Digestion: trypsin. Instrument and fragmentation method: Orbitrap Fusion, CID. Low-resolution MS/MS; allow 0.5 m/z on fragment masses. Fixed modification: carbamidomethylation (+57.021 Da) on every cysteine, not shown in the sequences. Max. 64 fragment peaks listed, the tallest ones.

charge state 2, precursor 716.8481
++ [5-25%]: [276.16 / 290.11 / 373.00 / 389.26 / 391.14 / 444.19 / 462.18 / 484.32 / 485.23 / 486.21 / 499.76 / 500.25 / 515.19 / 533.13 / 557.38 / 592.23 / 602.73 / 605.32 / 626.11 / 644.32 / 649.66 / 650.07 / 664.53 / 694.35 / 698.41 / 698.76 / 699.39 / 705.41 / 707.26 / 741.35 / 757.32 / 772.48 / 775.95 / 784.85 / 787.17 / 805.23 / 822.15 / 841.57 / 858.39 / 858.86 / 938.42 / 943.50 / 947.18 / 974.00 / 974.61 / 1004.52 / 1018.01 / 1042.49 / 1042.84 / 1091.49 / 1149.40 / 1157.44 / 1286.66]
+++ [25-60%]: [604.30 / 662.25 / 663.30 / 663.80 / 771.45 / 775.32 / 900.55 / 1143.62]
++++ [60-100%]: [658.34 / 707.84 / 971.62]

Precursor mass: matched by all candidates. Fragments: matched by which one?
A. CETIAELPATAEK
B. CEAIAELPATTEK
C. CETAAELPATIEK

(C)
Count of matched b and y ions: 8 for A, 6 for B and 18 for C.

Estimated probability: 0.99
Peak assignments: {"276.16": "y(2)", "290.11": "b(2)", "389.26": "y(3)", "391.14": "b(3)", "444.19": "b(4)-H2O", "462.18": "b(4)", "515.19": "b(5)-H2O", "533.13": "b(5)", "644.32": "b(6)-H2O", "658.34": "y(6)", "662.25": "b(6)", "707.84": "precursor-H2O^2", "757.32": "b(7)-H2O", "771.45": "y(7)", "772.48": "y(7)+i", "775.32": "b(7)", "900.55": "y(8)", "943.50": "b(9)", "971.62": "y(9)", "1042.49": "y(10)", "1143.62": "y(11)", "1157.44": "b(11)", "1286.66": "b(12)"}